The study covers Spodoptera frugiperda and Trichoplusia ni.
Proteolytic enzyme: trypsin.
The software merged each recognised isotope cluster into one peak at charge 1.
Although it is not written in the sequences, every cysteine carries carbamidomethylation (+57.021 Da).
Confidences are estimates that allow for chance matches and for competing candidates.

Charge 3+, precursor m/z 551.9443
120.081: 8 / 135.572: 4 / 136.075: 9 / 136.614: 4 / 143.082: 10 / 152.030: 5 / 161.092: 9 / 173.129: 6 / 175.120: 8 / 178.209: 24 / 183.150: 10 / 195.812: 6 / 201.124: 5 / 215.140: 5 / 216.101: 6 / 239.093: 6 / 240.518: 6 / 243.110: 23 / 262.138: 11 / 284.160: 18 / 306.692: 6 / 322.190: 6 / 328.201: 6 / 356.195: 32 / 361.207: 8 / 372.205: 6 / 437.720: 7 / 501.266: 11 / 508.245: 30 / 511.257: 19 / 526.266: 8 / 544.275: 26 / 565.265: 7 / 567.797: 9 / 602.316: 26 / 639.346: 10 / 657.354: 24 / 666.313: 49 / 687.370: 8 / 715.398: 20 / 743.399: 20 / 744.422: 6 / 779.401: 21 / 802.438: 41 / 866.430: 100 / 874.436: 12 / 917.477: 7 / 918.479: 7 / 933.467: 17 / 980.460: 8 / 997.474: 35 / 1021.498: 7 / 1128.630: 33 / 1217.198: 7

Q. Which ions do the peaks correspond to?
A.
  262.138 y(2)
  361.207 y(3)
  508.245 y(4)
  565.265 y(5)
  666.313 y(6)
  779.401 y(7)
  866.430 y(8)
  997.474 y(9)
  544.275 b(6)
  657.354 b(7)
  501.266 y(5)-CH4SO
  602.316 y(6)-CH4SO
  715.398 y(7)-CH4SO
  933.467 y(9)-CH4SO
  980.460 y(9)-NH3
  284.160 b(3)-H2O
  526.266 b(6)-H2O
  639.346 b(7)-H2O
  161.092 a(2)
  173.129 internal SL-CO
  201.124 internal SL
  215.140 internal TI
  243.110 internal GGQ
  356.195 internal IGGQ

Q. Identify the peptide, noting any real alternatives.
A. STIGGQIMSLTGM(ox)VDK
Estimated confidence: 99%

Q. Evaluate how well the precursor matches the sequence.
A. The error is -0.2 ppm relative to the theoretical m/z of 551.9444.